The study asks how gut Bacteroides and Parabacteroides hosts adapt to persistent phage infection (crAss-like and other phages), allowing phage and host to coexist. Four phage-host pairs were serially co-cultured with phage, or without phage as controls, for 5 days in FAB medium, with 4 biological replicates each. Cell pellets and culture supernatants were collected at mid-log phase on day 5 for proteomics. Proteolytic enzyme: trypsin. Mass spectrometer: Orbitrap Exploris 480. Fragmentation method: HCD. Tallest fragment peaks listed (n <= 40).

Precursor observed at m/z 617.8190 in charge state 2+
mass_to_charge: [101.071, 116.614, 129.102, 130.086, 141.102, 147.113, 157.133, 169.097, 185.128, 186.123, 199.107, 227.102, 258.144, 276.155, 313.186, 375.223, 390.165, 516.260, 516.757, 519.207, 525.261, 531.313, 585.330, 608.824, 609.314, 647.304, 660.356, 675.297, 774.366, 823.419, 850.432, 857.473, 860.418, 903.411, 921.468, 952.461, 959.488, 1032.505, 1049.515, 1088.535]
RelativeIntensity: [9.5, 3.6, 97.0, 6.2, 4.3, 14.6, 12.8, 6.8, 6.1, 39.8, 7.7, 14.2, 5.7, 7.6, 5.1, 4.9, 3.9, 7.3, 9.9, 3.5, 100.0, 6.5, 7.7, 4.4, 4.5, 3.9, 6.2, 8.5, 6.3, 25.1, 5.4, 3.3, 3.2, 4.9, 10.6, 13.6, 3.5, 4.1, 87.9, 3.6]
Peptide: GKPEYEGVVEK
Estimated confidence: 0.99
Calculated monoisotopic mass: 1233.6241 Da
Bonds covered: 8 of 10
Observed mass: 1233.623 Da
Peak labels: 147.113 = y1 | 276.155 = y2 | 375.223 = y3 | 531.313 = y5 | 660.356 = y6 | 823.419 = y7 | 952.461 = y8 | 1049.515 = y9 | 525.261 = y9++ | 186.123 = b2 | 860.418 = b8 | 959.488 = b9 | 129.102 = y1-H2O | 130.086 = y1-NH3 | 258.144 = y2-H2O | 516.260 = y9-H2O++ | 169.097 = b2-NH3 | 199.107 = PE-CO internal | 227.102 = PE internal | 390.165 = PEY internal | 519.207 = PEYE internal | 675.297 = PEYEGV internal